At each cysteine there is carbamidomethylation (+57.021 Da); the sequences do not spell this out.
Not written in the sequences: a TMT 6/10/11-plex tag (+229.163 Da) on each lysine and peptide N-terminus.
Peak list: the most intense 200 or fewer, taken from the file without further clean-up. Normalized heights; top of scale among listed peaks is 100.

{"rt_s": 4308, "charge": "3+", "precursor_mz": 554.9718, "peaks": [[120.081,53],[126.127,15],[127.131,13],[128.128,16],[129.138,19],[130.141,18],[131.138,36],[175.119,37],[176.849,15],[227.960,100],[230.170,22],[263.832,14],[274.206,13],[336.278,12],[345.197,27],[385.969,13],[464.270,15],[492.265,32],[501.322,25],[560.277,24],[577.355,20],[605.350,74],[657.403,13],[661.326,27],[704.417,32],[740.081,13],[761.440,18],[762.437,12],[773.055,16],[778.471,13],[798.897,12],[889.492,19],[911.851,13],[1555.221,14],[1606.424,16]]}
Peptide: DFLVGQLTAQADR - secure
Modified residues: only the fixed ones | Elemental formula: C70[13C]4H120N19[15N]O23 | Mass error: -0.2 ppm | Intensity explained: 64% | Cleavages seen: 9 of 12 | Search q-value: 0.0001 | Taxon: Drosophila melanogaster
Matched peaks: y1 175.12 | y5 560.28 | y6 661.33 | b1 345.20 | b2 492.27 | b3 605.35 | b4 704.42 | b5 761.44 | b6 889.49 | a2 464.27 | a3 577.36 | imm F 120.08 | tag ion 230.17 | reporter 126.13 | reporter 127.13 | reporter 128.13 | reporter 129.14 | reporter 130.14 | reporter 131.14 | b5 M+1 762.44

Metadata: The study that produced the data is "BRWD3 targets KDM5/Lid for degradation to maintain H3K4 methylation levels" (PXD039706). Sampled organism(s): Drosophila melanogaster. The sample: material: embryos; time: 18-24 h after egg laying; extract: anti-HA immunoprecipitation; mixed conditions: BRWD3-HA IP and Oregon-R control IP, 3 replicates each. Peptides were produced with trypsin as the protease. Spectra from Orbitrap Fusion, fragmentation method HCD.